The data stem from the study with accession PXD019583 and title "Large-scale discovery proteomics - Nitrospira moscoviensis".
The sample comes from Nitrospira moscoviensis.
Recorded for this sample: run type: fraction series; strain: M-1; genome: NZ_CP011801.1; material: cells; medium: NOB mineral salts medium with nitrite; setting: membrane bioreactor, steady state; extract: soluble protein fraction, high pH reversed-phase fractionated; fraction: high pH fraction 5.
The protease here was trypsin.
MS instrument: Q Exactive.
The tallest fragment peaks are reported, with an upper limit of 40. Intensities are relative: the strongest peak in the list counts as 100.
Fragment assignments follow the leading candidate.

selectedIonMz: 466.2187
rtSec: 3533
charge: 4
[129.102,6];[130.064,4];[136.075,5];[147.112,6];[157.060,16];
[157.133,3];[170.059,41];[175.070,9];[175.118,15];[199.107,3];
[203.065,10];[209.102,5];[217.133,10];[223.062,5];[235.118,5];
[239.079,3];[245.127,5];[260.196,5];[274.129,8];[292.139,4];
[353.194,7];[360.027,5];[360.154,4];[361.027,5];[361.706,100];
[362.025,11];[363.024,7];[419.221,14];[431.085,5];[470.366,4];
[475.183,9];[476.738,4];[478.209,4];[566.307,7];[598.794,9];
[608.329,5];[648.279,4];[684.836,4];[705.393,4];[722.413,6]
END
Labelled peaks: 175.118 y1 +R, 722.413 y5, 361.706 y5++, 419.221 y6++ +D, 476.738 y7++ +D, 598.794 y9++ +PF, 684.836 y11++ +AT, 203.065 b2 +SD, 608.329 y4-NH3, 353.194 y5-NH3++, 648.279 b7-H2O, 175.070 a2, 199.107 internal TP, 209.102 internal HA, 217.133 internal PF-CO, 235.118 internal PH, 245.127 internal PF, 292.139 internal GPH, 360.154 internal PFD, 475.183 internal PFDD
Leading candidate: SDGPHATPFDDPFFRR
Est. probability: 90%
Modified residues: none | Calculated monoisotopic mass: 1860.8543 Da | Error: -4.6 ppm | Bonds covered: 7 of 15 | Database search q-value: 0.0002 | Source protein: Putative periplasmic serine endoprotease DegP-like (NITMOv2_3472, A0A0K2GG75) | Protein's organism: Nitrospira moscoviensis | Order taken from the database: S1-D2, G3-H5, A6-T7, P8-F9, P12-R15